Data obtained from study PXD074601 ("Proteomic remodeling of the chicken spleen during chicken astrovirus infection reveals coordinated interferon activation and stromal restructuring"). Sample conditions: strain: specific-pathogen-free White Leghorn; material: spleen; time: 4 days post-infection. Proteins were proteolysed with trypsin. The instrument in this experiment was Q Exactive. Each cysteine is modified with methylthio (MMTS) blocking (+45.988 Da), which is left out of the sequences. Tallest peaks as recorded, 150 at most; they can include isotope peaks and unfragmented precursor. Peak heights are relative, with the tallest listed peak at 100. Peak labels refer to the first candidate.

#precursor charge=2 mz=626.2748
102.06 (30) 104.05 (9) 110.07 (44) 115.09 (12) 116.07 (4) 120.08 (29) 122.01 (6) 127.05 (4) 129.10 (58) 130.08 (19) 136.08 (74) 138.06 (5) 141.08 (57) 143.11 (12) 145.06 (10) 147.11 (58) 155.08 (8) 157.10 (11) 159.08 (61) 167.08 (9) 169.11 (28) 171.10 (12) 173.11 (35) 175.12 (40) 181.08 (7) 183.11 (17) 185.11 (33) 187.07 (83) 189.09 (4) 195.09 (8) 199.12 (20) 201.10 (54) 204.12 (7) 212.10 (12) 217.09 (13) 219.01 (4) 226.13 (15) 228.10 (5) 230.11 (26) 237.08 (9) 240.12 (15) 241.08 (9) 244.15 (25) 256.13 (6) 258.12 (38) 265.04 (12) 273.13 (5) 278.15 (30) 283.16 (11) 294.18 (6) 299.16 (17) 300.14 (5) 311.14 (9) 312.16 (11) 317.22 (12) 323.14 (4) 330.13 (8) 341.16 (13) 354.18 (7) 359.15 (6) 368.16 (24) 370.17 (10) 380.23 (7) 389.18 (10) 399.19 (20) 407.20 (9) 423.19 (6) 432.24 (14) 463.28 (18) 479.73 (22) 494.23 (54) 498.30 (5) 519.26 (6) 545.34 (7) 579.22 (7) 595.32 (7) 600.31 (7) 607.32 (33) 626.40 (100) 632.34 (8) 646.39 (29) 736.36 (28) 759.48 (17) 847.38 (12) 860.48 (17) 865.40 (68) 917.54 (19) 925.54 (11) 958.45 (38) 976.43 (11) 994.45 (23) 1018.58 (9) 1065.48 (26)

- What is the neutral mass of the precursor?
  It is 1250.535 Da, since (m/z − 1.00728) × 2 gives that value.

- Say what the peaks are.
  147.11 = y1, 278.15 = y2, 407.20 = y3, 494.23 = y4, 607.32 = y5, 736.36 = y6, 865.40 = y7, 994.45 = y8, 1065.48 = y9, 187.07 = b2, 389.18 = y3-H2O, 847.38 = y7-H2O, 976.43 = y8-H2O, 230.11 = a3, 330.13 = internal AEE, 102.06 = imm(E), 104.05 = imm(M)

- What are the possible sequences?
  * ADAEEEISEMK (very strong)

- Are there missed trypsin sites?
  No missed cleavages.

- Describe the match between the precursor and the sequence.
  Since the calculated m/z is 626.2741, the error works out to +1.1 ppm.